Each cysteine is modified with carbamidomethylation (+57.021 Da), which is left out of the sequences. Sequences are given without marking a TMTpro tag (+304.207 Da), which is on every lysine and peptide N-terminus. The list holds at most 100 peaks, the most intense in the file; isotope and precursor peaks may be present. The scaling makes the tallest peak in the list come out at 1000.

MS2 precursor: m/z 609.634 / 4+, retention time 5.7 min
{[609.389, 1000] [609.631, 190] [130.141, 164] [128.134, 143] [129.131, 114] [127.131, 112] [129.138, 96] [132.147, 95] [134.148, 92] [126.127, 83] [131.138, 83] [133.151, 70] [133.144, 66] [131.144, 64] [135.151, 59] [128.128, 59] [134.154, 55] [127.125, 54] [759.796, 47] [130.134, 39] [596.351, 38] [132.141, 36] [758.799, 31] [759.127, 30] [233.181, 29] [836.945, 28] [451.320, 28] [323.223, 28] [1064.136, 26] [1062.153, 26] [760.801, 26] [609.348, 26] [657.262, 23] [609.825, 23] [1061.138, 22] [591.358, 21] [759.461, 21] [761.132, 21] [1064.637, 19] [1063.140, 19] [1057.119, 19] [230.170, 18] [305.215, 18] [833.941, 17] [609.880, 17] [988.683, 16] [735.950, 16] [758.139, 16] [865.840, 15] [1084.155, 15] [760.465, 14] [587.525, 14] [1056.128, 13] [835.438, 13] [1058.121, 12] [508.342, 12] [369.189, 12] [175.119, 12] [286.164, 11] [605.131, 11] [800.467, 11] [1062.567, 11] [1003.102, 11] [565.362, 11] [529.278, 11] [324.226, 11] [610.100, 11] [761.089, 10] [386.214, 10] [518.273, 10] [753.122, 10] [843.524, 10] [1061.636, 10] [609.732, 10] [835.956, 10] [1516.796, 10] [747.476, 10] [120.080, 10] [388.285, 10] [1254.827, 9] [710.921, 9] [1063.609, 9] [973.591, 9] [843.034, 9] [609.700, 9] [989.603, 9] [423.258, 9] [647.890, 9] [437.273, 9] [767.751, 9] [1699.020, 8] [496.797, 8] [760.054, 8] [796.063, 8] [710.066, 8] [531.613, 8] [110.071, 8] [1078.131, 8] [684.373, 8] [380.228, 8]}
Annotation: 175.119 (y1 +R), 386.214 (y3 +NP), 596.351 (y5 +PI), 1254.827 (y8 +LIK), 735.950 (y10++ +SE), 800.467 (y11++ +E), 1699.020 (y12 +V), 591.358 (b5++), 647.890 (b6++ +L), 369.189 (y3-NH3), 605.131 (prec-H2O++++), 609.631 (prec++++), 305.215 (cleaved tag), 126.127 (reporter), 127.125 (reporter), 127.131 (reporter), 128.128 (reporter), 128.134 (reporter), 129.131 (reporter), 129.138 (reporter), 130.134 (reporter), 130.141 (reporter), 131.138 (reporter), 131.144 (reporter), 132.141 (reporter), 132.147 (reporter), 133.144 (reporter), 133.151 (reporter), 134.148 (reporter), 134.154 (reporter), 135.151 (reporter)
Peptide candidates:
1) KVESELIKPINPR [probable, 90%]
Explained intensity: 48% | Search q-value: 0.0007 | Protein: Vitamin K-dependent protein S (PROS1, P07225) | Species: Homo sapiens | Stretches of unproven order: S4-E5, I7-K8, P9-I10, N11-P12

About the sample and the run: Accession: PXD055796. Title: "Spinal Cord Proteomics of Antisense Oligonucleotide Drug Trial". The sample is from Homo sapiens. Recorded for this sample: run type: fraction series; material: spinal cord tissue; extract: high-pH reversed-phase peptide fraction; fraction: 23. Enzyme used for proteolysis: trypsin. Acquisition: HCD on Orbitrap Astral.